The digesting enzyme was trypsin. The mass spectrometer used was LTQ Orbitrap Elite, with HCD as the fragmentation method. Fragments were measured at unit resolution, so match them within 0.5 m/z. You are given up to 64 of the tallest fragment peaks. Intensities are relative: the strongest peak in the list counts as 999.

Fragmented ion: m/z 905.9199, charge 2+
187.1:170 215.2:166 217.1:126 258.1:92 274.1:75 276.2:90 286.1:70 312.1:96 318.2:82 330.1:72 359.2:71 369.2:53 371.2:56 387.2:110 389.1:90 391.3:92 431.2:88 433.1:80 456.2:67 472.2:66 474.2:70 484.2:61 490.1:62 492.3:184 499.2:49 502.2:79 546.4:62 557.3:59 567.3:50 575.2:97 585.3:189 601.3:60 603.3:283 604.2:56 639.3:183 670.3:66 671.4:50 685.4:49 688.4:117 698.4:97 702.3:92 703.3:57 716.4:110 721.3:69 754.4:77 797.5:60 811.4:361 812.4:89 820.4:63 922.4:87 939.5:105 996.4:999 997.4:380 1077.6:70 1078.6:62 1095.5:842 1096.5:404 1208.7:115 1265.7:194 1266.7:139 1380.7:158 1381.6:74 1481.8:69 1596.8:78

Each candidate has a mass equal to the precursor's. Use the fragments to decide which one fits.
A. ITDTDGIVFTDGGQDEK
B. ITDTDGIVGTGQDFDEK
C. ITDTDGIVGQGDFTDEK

C: ITDTDGIVGQGDFTDEK. Totals of matched b and y ions: 16 for A, 17 for B and 21 for C.

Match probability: 99%
Assignments: 187.1 -> a2; 215.2 -> b2; 258.1 -> y2-H2O; 276.2 -> y2; 312.1 -> b3-H2O; 330.1 -> b3; 391.3 -> y3; 431.2 -> b4; 474.2 -> y4-H2O; 492.3 -> y4; 546.4 -> b5; 575.2 -> a6; 585.3 -> b6-H2O; 603.3 -> b6; 604.2 -> b6 isotope; 639.3 -> y5; 688.4 -> a7; 698.4 -> b7-H2O; 716.4 -> b7; 754.4 -> y6; 797.5 -> b8-H2O; 811.4 -> y7; 812.4 -> y7 isotope; 922.4 -> y8-NH3; 939.5 -> y8; 996.4 -> y9; 997.4 -> y9 isotope; 1077.6 -> y10-H2O; 1095.5 -> y10; 1096.5 -> y10 isotope; 1208.7 -> y11; 1265.7 -> y12; 1266.7 -> y12 isotope; 1380.7 -> y13; 1381.6 -> y13 isotope; 1481.8 -> y14; 1596.8 -> y15